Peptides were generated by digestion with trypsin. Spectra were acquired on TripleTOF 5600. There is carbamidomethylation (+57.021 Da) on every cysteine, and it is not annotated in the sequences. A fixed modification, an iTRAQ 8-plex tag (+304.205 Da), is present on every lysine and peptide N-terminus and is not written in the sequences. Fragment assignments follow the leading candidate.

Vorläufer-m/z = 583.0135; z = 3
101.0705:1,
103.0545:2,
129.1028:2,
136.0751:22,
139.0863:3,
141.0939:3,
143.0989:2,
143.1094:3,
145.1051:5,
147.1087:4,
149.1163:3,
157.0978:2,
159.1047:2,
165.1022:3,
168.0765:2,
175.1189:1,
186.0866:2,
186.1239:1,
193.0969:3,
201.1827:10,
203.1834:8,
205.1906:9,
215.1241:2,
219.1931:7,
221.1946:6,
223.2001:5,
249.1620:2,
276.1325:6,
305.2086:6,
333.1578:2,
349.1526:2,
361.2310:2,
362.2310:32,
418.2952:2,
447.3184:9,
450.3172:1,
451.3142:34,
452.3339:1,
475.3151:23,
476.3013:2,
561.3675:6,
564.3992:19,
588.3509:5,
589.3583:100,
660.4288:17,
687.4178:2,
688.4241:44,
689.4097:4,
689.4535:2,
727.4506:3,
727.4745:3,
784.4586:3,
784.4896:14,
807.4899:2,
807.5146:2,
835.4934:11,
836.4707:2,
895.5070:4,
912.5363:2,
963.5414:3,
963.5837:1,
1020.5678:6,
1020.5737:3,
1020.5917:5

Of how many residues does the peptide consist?
Residue count: 10.

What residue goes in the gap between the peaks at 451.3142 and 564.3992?
Observed 113.0850, residue mass 113.0841, matched to leucine or isoleucine (L/I).

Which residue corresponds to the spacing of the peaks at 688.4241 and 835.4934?
The spacing of 147.0693 matches phenylalanine (F), whose residue mass is 147.0684.

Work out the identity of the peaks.
589.3583: b3+, 688.4241: b4+, 451.3142: y1+, 362.2310: b1+, 475.3151: b2+, 136.0751: immonium Y, 564.3992: y2+, 660.4288: a4+, 784.4896: y4+, 835.4934: b5+, 447.3184: a2+, 561.3675: a3+, 305.2086: intact tag, 276.1325: FQ internal, 895.5070: y5-NH3+, 963.5414: b6+, 727.4506: y3+, 1020.5737: b7+, 912.5363: y5+, 186.0866: QG internal, 101.0705: immonium Q

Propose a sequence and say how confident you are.
GINVFQGYLK
Confidence: 0.99
Competing matches: n/a